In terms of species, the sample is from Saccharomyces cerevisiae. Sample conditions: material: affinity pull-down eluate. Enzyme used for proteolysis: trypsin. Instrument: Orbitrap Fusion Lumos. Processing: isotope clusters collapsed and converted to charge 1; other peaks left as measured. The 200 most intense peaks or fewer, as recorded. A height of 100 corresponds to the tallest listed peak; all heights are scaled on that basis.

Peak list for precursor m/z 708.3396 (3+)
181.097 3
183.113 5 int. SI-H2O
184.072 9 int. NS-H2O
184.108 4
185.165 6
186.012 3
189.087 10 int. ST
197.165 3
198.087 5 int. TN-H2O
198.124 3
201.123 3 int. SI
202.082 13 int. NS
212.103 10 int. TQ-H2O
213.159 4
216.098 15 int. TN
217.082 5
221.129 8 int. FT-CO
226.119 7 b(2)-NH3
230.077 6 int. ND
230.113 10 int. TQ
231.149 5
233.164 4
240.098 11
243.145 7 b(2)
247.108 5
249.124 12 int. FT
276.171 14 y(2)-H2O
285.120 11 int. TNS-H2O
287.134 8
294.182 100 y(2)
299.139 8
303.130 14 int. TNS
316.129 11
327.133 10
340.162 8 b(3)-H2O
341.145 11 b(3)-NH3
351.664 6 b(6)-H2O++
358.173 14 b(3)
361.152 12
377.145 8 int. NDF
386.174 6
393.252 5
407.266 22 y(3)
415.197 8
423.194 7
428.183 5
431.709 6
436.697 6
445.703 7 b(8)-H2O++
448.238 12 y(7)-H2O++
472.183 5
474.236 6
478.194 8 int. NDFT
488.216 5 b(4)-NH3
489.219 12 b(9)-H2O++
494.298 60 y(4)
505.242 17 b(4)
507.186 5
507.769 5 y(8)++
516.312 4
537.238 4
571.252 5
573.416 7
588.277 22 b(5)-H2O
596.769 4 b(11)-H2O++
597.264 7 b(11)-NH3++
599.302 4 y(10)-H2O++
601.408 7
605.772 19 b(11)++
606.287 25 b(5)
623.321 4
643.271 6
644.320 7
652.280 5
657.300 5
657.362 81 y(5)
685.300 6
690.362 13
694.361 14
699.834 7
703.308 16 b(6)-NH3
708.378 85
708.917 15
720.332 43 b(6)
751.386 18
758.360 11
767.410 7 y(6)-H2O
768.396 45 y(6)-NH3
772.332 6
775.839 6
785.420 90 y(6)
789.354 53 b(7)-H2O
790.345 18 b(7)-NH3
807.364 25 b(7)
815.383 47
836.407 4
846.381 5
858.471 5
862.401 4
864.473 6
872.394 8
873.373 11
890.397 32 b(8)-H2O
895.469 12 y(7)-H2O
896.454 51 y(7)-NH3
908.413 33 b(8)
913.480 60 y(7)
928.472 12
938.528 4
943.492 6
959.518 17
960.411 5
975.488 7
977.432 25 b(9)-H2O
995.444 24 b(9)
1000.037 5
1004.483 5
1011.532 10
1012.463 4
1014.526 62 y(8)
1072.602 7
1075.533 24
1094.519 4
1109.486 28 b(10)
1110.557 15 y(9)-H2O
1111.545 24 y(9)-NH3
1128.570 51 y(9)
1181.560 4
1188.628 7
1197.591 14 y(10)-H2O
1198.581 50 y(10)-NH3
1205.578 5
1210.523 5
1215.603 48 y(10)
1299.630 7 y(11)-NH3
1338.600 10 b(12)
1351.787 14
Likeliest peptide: KNDFTNSTSNTQQYSIFK
How sure: almost certain, 99%
Other possibilities: none in contention
Mods: none | Formula: C92H139N25O33 | Calculated mass: 2121.9967 Da | Precursor mass error: +0.1 ppm | Bond coverage: 15 of 17 | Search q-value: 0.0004 | Source protein: Protein PSP2 (PSP2, P50109) | Species: Saccharomyces cerevisiae